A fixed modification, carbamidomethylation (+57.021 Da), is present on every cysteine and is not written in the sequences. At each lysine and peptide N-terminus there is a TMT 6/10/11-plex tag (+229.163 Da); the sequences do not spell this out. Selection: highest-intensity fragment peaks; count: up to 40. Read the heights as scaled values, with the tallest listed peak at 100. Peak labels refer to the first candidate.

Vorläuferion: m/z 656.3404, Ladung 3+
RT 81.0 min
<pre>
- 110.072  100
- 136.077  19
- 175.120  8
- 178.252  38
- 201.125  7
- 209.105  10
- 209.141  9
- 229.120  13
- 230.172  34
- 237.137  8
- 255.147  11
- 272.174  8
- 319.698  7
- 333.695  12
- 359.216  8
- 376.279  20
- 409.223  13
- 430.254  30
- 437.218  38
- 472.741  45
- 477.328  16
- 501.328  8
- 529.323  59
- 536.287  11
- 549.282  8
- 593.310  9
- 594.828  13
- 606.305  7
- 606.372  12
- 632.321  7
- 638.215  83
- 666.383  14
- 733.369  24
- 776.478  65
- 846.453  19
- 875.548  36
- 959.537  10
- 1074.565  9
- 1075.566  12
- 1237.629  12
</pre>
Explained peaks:
y1	175.120
y2	272.174
y4	549.282
b1	359.216
b2	430.254
b3	529.323
b4	666.383
b4(2+)	333.695
b6(2+)	472.741
y2-NH3	255.147
y5-CH4SO	632.321
y6-CH4SO	733.369
y7-CH4SO	846.453
y8-CH4SO	959.537
y9-CH4SO	1074.565
y10-CH4SO	1237.629
a3	501.328
imm. H	110.072
imm. Y	136.077
intact tag	230.172
Call: EAVHYDLLTM(ox)NYPR, probability 99%
Chemical formula: C85[13C]4H136N21[15N]O26S
Precursor mass error: +8.8 ppm
Bond coverage: 8 of 13
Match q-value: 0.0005
From protein: Fumarate reductase/succinate dehydrogenase flavoprotein domain protein (Dhaf_2538, B8FUF1)
Protein's organism: Desulfitobacterium hafniense
Measured neutral mass: 1965.999 Da
Stretches of unproven order: Y5-D6, L7-M10, N11-Y12

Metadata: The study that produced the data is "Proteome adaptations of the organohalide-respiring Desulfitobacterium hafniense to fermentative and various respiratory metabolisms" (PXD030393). In terms of species, the sample is from Desulfitobacterium hafniense DCB-2. Recorded for this sample: strain: DCB-2; material: cells; extract: OFF-Gel peptide fraction; fraction: 05. Proteins were subjected to digestion with trypsin. How were the spectra acquired? On Orbitrap Fusion Lumos, using HCD.